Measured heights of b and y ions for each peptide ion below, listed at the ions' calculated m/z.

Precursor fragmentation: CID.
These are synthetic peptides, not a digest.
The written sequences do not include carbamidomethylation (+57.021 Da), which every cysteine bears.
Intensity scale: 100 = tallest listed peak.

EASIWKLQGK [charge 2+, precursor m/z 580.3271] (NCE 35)
201.087 4 b2+
204.134 11 y2+
288.119 6 b3+
332.193 9 y3+
358.192 1 b6++
380.229 7 y6++
401.203 3 b4+
414.734 1 b7++
436.771 9 y7++
445.277 29 y4+
480.287 67 y8++
507.274 4 b9++
515.806 42 y9++
573.372 36 y5+
587.282 2 b5+
715.377 2 b6+
759.451 100 y6+
828.461 8 b7+
872.535 14 y7+
956.520 13 b8+
959.567 18 y8+
1013.541 6 b9+
1030.604 1 y9+

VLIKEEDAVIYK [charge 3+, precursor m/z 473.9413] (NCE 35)
147.113 1 y1+
155.592 1 y2++
212.134 1 y3++
213.160 16 b2+
261.668 2 y4++
292.194 1 b5++
297.186 1 y5++
310.176 2 y2+
326.244 1 b3+
354.700 1 y6++
356.716 1 b6++
414.229 2 b7++
419.221 1 y7++
423.260 10 y3+
449.748 3 b8++
454.339 1 b4+
499.282 2 b9++
522.329 5 y4+
547.790 9 y9++
555.824 1 b10++
583.381 1 b5+
593.366 2 y5+
604.332 100 y10++
660.874 29 y11++
708.393 1 y6+
712.424 1 b6+
827.451 1 b7+
837.435 1 y7+
898.488 4 b8+
966.478 3 y8+
997.556 1 b9+
1094.573 1 y9+
1110.641 1 b10+

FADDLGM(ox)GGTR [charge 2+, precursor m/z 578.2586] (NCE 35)
175.119 7 y1+
219.113 16 b2+
269.126 1 y5++
276.167 4 y2+
297.637 2 y6++
333.188 6 y3+
334.140 16 b3+
354.179 4 y7++
390.210 28 y4+
411.692 1 y8++
449.167 24 b4+
469.206 19 y9++
504.724 14 y10++
537.245 20 y5+
562.251 45 b5+
594.266 100 y6+
619.272 6 b6+
707.350 60 y7+
766.308 6 b7+
822.377 24 y8+
823.329 9 b8+
880.351 1 b9+
937.404 63 y9+
981.398 3 b10+
1008.441 12 y10+

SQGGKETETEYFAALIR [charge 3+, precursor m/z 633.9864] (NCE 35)
201.147 1 y3++
216.098 11 b2+
272.184 3 y5++
273.119 1 b3+
288.203 35 y2+
294.143 1 b6++
330.141 1 b4+
344.667 1 b7++
345.719 5 y6++
401.287 44 y3+
409.188 2 b8++
427.250 13 y7++
458.236 5 b5+
459.712 10 b9++
472.324 73 y4+
491.771 4 y8++
524.233 44 b10++
542.295 16 y9++
543.361 100 y5+
587.278 8 b6+
605.765 93 b11++
606.817 13 y10++
679.299 58 b12++
688.326 6 b7+
690.430 80 y6+
714.818 58 b13++
750.336 53 b14++
806.878 51 b15++
814.420 5 y14++
817.369 12 b8+
842.931 99 y15++
853.493 49 y7+
863.420 22 b16++
918.416 6 b9+
982.536 5 y8+
1047.459 18 b10+
1083.583 2 y9+
1210.522 4 b11+
1212.626 2 y10+

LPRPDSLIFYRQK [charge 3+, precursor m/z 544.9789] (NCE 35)
184.126 2 b3++
211.144 1 b2+
216.140 2 y3++
275.171 2 y2+
290.166 1 b5++
297.672 7 y4++
333.682 4 b6++
367.245 11 b3+
371.206 50 y5++
390.224 16 b7++
427.748 27 y6++
431.272 14 y3+
446.766 12 b8++
464.298 7 b4+
484.290 6 y7++
520.300 20 b9++
579.325 17 b5+
585.319 2 y9++
594.336 47 y4+
633.846 5 y10++
666.357 18 b6+
679.883 11 b11++
741.404 100 y5+
743.912 21 b12++
760.423 16 y12++
779.441 86 b7+
854.488 17 y6+
892.525 30 b8+
967.572 1 y7+
1039.594 3 b9+

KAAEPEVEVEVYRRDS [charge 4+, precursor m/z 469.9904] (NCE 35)
136.092 1 b3++
178.431 1 y4+++
189.093 1 y3++
200.139 1 b2+
200.613 1 b4++
221.077 1 y2+
232.786 2 y5+++
249.140 2 b5++
267.143 1 y4++
271.176 1 b3+
313.661 19 b6++
341.845 2 y8+++
348.675 1 y5++
363.195 14 b7++
384.860 6 y9+++
398.209 3 y6++
400.219 16 b4+
417.882 60 y10+++
427.716 8 b8++
460.897 33 y11+++
462.730 8 y7++
477.251 1 b9++
493.248 12 y12+++
497.272 4 b5+
512.265 18 y8++
533.279 1 y4+
536.262 1 y13+++
541.772 1 b10++
552.962 1 b14+++
559.941 1 y14+++
576.786 91 y9++
583.620 5 y15+++
591.304 9 b15+++
591.306 9 b11++
626.314 100 b6+
626.320 100 y10++
672.838 1 b12++
690.841 3 y11++
696.342 1 y5+
725.383 4 b7+
739.368 2 y12++
795.411 1 y6+
803.889 1 y13++
839.408 1 y14++
854.425 1 b8+
953.494 1 b9+
1023.522 1 y8+
1082.536 1 b10+

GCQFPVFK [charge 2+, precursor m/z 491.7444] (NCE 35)
147.113 4 y1+
218.059 37 b2+
245.655 1 y4++
294.181 24 y2+
319.189 1 y5++
346.118 14 b3+
383.218 7 y6++
393.250 3 y3+
463.234 8 y7++
590.239 1 b5+
637.371 50 y5+
689.308 12 b6+
765.429 100 y6+
836.376 22 b7+

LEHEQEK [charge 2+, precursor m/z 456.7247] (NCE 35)
147.113 4 y1+
243.134 12 b2+
255.121 1 b4++
267.132 5 y4++
276.155 4 y2+
319.151 1 b5++
335.661 100 y5++
380.193 10 b3+
383.672 3 b6++
400.183 22 y6++
404.214 5 y3+
509.235 5 b4+
533.257 13 y4+
637.294 4 b5+
670.315 59 y5+
766.337 13 b6+
799.358 7 y6+

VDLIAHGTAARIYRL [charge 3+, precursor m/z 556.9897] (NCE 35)
215.103 3 b2+
226.137 1 y3++
288.203 1 y2+
325.187 1 b6++
328.187 15 b3+
360.729 1 y5++
396.248 3 y6++
404.222 1 b8++
431.767 2 y7++
441.271 4 b4+
451.266 1 y3+
475.259 1 b10++
482.290 4 y8++
510.801 34 y9++
512.308 4 b5+
564.350 1 y4+
579.331 44 y10++
609.851 1 b12++
614.849 100 y11++
649.367 5 b6+
671.391 35 y12++
691.383 1 b13++
706.388 1 b7+
720.452 1 y5+
727.933 23 y13++
769.434 1 b14++
785.447 23 y14++
791.489 1 y6+
807.436 1 b8+
862.526 1 y7+
878.473 1 b9+
949.510 1 b10+
963.573 1 y8+
1020.595 1 y9+